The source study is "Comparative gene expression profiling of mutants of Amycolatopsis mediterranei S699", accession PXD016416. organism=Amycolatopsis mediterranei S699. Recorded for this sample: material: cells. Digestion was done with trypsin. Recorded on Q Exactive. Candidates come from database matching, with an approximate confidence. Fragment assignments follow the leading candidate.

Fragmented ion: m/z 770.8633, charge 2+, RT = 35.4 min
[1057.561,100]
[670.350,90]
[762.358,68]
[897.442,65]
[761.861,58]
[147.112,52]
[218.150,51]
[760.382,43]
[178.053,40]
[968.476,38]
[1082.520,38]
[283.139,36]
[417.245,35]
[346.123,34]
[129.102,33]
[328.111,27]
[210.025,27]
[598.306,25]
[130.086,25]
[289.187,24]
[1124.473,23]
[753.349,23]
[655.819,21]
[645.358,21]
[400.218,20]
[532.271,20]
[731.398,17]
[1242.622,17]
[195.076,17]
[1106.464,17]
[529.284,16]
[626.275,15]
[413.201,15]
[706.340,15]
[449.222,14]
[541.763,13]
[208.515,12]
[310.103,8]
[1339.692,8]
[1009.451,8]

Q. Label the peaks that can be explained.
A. [(129.102, "y1-H2O"), (130.086, "y1-NH3"), (147.112, "y1"), (218.150, "y2"), (289.187, "y3"), (328.111, "b3-H2O"), (346.123, "b3"), (400.218, "y4-NH3"), (417.245, "y4"), (449.222, "y8^2"), (532.271, "y5"), (541.763, "y10^2"), (598.306, "y11^2"), (626.275, "b6-H2O"), (645.358, "y6"), (655.819, "y12^2"), (706.340, "y13^2"), (760.382, "y7"), (761.861, "p-H2O^2"), (762.358, "p-NH3^2"), (897.442, "y8"), (968.476, "y9"), (1009.451, "b9"), (1082.520, "y10"), (1106.464, "b10-H2O"), (1124.473, "b10")]

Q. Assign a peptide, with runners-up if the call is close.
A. ETDLNAHDIDQAAK (near certain, 99%)

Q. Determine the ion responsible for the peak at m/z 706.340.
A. The peak at m/z 706.340 belongs to y13^2, i.e. the last 13 residues (TDLNAHDIDQAAK), charge 2+.